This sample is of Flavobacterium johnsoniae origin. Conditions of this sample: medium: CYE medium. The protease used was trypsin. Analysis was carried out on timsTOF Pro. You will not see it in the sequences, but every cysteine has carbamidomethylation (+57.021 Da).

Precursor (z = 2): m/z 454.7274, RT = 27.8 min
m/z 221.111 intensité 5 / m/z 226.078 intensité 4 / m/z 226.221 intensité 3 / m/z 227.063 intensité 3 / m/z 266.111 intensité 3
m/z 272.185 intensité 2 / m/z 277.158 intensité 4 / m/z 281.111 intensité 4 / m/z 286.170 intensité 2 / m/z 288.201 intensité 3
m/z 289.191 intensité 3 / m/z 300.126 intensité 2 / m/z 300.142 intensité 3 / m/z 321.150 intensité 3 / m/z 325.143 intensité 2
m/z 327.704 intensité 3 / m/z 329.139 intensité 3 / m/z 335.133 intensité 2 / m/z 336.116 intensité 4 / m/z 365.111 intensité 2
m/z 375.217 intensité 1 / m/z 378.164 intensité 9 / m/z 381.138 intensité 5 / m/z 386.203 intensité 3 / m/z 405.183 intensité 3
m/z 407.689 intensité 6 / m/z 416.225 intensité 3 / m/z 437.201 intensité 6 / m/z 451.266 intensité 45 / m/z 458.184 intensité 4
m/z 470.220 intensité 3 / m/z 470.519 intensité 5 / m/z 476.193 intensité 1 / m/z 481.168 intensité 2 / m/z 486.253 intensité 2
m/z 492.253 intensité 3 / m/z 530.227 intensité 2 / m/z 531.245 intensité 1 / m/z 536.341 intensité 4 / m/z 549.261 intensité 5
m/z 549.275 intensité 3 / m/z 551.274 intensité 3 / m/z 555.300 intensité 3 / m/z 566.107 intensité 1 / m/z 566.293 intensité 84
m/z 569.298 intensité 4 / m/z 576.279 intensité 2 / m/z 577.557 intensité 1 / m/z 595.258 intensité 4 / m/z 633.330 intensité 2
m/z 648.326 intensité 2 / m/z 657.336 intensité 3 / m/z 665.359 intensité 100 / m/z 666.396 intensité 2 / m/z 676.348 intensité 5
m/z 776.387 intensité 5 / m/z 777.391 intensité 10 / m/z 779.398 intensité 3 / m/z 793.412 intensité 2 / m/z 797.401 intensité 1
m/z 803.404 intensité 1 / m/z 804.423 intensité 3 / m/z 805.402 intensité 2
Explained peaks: 226.078 is b2-18 | 227.063 is b2-17 | 288.201 is y2 | 325.143 is b3-18 | 378.164 is internal VDY | 451.266 is y3 | 458.184 is b4 | 549.261 is y4-17 | 566.293 is y4 | 648.326 is y5-17 | 665.359 is y5 | 776.387 is y6-17 | 793.412 is y6
Plausible peptides: {"DQVDYLR": "near certain"}
Modifications: none
Chemical formula: C39H61N11O14
Precursor error: +0.3 ppm
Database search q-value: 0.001